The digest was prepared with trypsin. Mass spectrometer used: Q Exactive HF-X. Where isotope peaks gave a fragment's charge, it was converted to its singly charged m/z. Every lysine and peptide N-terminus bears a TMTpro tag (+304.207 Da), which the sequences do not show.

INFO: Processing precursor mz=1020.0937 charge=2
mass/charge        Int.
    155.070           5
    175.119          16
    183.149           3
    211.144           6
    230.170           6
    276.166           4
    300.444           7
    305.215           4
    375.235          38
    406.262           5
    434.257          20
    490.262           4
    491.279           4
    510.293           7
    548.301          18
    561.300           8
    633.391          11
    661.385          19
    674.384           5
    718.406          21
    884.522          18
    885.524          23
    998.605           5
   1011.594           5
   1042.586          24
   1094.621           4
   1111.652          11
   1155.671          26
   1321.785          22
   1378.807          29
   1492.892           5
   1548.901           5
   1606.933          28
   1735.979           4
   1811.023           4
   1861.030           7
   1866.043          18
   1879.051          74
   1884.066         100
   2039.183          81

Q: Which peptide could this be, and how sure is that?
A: EGGLGPLNIPLLADVTR
Estimated confidence: near certain, 99%

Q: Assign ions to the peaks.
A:
175.119  y(1)
276.166  y(2)
375.235  y(3)
490.262  y(4)
561.300  y(5)
674.384  y(6)
884.522  y(8)
1111.652  y(10)
1321.785  y(12)
1378.807  y(13)
1548.901  y(15)
434.257  b(1)
491.279  b(2)
548.301  b(3)
661.385  b(4)
718.406  b(5)
1042.586  b(8)
1155.671  b(9)
1094.621  y(10)-17
406.262  a(1)
633.391  a(4)
2039.183  precursor
183.149  int PL-28
211.144  int PL
510.293  int PLLAD
305.215  whole tag

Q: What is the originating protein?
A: Peroxiredoxin-2 (PRDX2, P32119), residues 93 to 109.

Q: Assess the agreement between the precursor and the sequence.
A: Calculated m/z: 1020.0946; error: -0.9 ppm.

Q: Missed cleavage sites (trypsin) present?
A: There are none.

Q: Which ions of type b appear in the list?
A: b1, b2, b3, b4, b5, b8 and b9.